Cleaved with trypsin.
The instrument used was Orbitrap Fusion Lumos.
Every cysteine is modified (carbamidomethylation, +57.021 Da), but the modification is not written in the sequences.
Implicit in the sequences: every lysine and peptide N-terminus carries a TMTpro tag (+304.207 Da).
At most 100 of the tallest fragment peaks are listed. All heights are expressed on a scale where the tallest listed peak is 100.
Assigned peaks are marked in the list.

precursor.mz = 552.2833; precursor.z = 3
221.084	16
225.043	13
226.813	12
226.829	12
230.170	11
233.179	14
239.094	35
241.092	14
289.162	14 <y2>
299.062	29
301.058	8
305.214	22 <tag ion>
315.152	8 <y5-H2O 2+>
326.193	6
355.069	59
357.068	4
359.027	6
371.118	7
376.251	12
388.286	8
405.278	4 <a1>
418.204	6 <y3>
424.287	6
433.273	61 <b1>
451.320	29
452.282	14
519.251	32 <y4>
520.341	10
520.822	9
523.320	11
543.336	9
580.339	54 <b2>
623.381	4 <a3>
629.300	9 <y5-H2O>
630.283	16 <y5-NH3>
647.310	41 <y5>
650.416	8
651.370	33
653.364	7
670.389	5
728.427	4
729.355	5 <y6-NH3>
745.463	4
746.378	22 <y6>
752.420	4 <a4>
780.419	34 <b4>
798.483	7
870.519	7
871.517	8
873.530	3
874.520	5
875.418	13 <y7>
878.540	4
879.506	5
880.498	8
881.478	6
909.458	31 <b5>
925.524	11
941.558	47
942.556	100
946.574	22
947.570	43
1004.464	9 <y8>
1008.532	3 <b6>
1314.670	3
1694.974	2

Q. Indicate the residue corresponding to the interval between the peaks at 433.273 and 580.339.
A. The residue mass of phenylalanine (F) is 147.068, which matches the gap of 147.066.

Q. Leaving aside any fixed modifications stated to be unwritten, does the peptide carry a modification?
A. No, none to report.

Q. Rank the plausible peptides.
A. QFAEEVQTENR - firm, 99%

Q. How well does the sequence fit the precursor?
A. Calculated m/z 552.2834 implies an error of -0.1 ppm.

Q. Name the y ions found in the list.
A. y2, y3, y4, y5, y6, y7 and y8.

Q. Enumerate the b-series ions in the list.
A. b1, b2, b4, b5 and b6.